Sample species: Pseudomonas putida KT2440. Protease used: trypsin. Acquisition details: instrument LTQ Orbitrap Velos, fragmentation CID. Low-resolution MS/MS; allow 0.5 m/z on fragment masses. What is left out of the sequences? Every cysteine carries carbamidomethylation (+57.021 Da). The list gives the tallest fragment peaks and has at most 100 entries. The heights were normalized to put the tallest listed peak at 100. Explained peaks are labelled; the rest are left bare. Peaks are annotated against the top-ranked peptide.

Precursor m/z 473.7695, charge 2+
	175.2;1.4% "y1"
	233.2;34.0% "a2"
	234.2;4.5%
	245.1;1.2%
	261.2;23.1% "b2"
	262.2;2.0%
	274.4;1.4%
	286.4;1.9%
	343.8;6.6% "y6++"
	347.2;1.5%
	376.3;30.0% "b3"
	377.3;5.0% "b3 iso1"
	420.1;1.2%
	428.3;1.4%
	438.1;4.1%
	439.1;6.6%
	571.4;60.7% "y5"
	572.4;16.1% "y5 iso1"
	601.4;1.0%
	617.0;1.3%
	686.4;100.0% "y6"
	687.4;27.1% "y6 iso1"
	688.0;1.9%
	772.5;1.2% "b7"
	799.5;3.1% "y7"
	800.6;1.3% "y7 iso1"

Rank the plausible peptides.
FLDPSLVR - confident, 99%